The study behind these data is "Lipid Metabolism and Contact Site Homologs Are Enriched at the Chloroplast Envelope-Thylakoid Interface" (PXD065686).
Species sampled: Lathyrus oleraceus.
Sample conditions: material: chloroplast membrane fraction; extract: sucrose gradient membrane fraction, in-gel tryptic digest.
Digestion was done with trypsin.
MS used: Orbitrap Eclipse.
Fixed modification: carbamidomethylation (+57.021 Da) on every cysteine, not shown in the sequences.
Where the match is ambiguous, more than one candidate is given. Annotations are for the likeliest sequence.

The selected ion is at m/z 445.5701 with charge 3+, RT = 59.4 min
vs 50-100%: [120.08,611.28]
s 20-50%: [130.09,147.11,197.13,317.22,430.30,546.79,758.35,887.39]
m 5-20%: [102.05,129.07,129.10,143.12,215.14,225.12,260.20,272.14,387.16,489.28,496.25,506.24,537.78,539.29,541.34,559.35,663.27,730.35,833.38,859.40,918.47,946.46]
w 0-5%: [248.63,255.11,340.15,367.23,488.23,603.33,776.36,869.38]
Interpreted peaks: y(1) +K 147.11; y(2) +I 260.20; y(3) +G 317.22; y(4) +I 430.30; y(5) +E 559.35; y(8)(2+) +RDF 489.28; y(9)(2+) +D 546.79; y(10)(2+) +I 603.33; b(6) 776.36; y(1)-H2O 129.10; y(1)-NH3 130.09; y(5)-H2O 541.34; y(9)-H2O(2+) 537.78; b(2)-H2O 225.12; b(3)-H2O 340.15; b(4)-H2O 496.25; b(4)-H2O(2+) 248.63; b(5)-H2O 611.28; b(6)-H2O 758.35; b(7)-H2O 887.39; a(1) 102.05; a(2) 215.14; int. DR 272.14; int. DRD 387.16; imm. F 120.08
Candidate sequences:
* EIDRDFEIGIK - 0.99
Modifications: none
Calculated monoisotopic mass: 1333.6878 Da
Precursor error: +0.5 ppm
Bond coverage: 8 of 10
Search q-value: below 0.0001
From protein: Uncharacterized protein (KIW84_074711, A0A9D4VRY9)
Residues: 132-142
Taxon: Pisum sativum
Order not shown by the fragments: R4-F6